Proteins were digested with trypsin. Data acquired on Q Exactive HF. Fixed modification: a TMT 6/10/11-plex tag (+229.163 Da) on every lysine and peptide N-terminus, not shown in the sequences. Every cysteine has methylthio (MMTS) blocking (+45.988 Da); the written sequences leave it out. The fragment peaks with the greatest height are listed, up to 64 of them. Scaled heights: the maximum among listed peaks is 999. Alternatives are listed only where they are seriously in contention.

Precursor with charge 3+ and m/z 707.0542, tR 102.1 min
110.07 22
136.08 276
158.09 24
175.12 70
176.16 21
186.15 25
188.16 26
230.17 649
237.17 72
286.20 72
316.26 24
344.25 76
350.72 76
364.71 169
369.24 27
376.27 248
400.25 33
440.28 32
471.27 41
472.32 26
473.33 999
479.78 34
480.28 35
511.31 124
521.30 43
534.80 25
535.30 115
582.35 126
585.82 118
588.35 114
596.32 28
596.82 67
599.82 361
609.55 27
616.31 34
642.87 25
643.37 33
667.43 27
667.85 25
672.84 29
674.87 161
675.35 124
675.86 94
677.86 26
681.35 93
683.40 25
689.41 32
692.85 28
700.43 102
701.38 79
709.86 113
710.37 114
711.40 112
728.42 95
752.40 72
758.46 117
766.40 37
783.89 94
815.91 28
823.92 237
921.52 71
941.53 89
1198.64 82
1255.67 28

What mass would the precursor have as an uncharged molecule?
Result 2118.141 Da; calc: (m/z − 1.00728) × 3.

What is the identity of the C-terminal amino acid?
K = lysine.

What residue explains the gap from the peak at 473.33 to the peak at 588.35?
The difference is 115.02, which corresponds to aspartate (D), residue mass 115.03.

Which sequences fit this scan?
RAAAEVNQEYGLDPK
Match confidence: 99%
Could also be: none

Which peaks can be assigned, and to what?
136.08 [imm(Y)] | 230.17 [intact tag] | 237.17 [y(2)(2+)] | 364.71 [b(5)(2+)] | 376.27 [y(1)] | 440.28 [b(2)-NH3] | 471.27 [b(7)(2+)] | 473.33 [y(2)] | 511.31 [b(3)-NH3] | 535.30 [b(8)(2+)] | 582.35 [b(4)-NH3] | 588.35 [y(3)] | 599.82 [b(9)(2+)] | 672.84 [b(10)-NH3(2+)] | 681.35 [b(10)(2+)] | 700.43 [a(5)] | 701.38 [parent-NH3(3+)] | 709.86 [b(11)(2+)] | 710.37 [b(11)(2+) iso1] | 711.40 [b(5)-NH3] | 728.42 [b(5)] | 758.46 [y(5)] | 766.40 [b(12)(2+)] | 823.92 [b(13)(2+)] | 921.52 [y(6)] | 941.53 [b(7)] | 1198.64 [b(9)]